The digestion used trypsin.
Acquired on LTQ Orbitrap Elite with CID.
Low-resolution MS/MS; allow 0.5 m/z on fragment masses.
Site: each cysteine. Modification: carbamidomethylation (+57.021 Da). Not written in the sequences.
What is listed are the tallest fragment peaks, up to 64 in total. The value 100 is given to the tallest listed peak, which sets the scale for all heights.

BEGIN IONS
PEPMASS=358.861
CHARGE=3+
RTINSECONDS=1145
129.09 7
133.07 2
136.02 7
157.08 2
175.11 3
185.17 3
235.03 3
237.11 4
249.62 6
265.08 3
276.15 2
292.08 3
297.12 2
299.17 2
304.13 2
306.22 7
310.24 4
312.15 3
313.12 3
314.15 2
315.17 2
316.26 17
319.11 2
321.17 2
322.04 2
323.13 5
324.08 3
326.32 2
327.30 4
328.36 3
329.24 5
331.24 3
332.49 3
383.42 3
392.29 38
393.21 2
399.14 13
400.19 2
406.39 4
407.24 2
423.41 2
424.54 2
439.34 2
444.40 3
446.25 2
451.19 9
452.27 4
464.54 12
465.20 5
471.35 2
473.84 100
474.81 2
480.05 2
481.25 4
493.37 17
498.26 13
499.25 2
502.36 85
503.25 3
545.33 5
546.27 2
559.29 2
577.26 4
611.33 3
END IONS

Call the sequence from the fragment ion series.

With a charge of 3+, the precursor at m/z 358.861 amounts to 1073.561 Da as a neutral molecule.

Series: y; read from: C-terminus; start: water plus a proton (19.018):
y1 175.11: +156.09 = R
y2 312.15: +137.04 = H
y3 399.14: +86.99 = S
y4 498.26: +99.12 = V
y5 611.33: +113.07 = L/I
Interval from the last y ion to the full peptide (MH+): 463.24 = a gap (residues unknown)

b ladder (N-terminus first), start = proton (1.007):
b? 129.09: +128.08 = a gap (could be K/Q, or A + G, in either order)
b? 292.08: +162.99 = Y
b? 577.26: +285.18 = a gap (could be E + R, or V + W, in either order)

From b 292.08, y 611.33 and the neutral mass: 172.17 = a gap (could be A + T, or D + G, in either order)

Partial sequence: [128.08]Y[172.17]LVSHR. L is written for L/I.

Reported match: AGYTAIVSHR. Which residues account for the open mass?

AG accounts for the 128.08 gap (calc. 128.059).
TA accounts for the 172.17 gap (calc. 172.085).
Total: 1073.562 Da calculated, 1073.561 Da from the precursor.

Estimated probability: 99%
Fragment matches: 129.09 -> b2 | 136.02 -> imm(Y) | 175.11 -> y1 | 292.08 -> b3 | 312.15 -> y2 | 316.26 -> y8^3 | 392.29 -> y7^2 | 399.14 -> y3 | 400.19 -> y3 iso1 | 451.19 -> b9^2 | 473.84 -> y8^2 | 493.37 -> y9-18^2 | 498.26 -> y4 | 499.25 -> y4 iso1 | 502.36 -> y9^2 | 577.26 -> b6 | 611.33 -> y5